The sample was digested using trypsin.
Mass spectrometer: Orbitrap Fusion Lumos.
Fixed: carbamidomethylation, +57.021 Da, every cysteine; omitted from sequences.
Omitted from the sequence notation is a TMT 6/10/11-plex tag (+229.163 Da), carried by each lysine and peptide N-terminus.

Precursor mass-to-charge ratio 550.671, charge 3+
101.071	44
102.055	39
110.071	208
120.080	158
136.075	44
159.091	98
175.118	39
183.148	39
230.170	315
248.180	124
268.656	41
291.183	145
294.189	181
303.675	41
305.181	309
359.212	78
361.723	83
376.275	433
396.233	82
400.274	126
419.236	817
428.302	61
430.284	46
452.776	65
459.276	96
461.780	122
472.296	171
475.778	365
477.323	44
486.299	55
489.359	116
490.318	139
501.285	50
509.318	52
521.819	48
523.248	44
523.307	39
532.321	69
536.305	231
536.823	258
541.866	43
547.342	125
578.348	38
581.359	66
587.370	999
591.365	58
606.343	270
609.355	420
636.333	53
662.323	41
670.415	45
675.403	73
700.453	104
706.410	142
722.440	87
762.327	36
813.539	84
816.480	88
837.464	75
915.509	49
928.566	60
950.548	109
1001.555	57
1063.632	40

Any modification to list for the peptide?
Yes, report deamidation on N5.

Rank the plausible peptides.
- ELHIN(deam)LIPNK 99%

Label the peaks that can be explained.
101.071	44 [?]
102.055	39 [imm(E)]
110.071	208 [imm(H)]
120.080	158 [?]
136.075	44 [?]
159.091	98 [?]
175.118	39 [?]
183.148	39 [?]
230.170	315 [cleaved tag]
248.180	124 [?]
268.656	41 [?]
291.183	145 [?]
294.189	181 [y3^2+]
303.675	41 [?]
305.181	309 [b3^2+]
359.212	78 [b1]
361.723	83 [b4^2+]
376.275	433 [y1]
396.233	82 [?]
400.274	126 [?]
419.236	817 [b5^2+]
428.302	61 [?]
430.284	46 [?]
452.776	65 [?]
459.276	96 [?]
461.780	122 [?]
472.296	171 [b2]
475.778	365 [b6^2+]
477.323	44 [?]
486.299	55 [?]
489.359	116 [?]
490.318	139 [y2]
501.285	50 [?]
509.318	52 [?]
521.819	48 [?]
523.248	44 [?]
523.307	39 [?]
532.321	69 [b7^2+]
536.305	231 [?]
536.823	258 [?]
541.866	43 [?]
547.342	125 [?]
578.348	38 [?]
581.359	66 [a3]
587.370	999 [y3]
591.365	58 [?]
606.343	270 [?]
609.355	420 [b3]
636.333	53 [?]
662.323	41 [?]
670.415	45 [?]
675.403	73 [?]
700.453	104 [y4]
706.410	142 [?]
722.440	87 [b4]
762.327	36 [?]
813.539	84 [y5]
816.480	88 [?]
837.464	75 [b5]
915.509	49 [?]
928.566	60 [y6]
950.548	109 [b6]
1001.555	57 [?]
1063.632	40 [b7]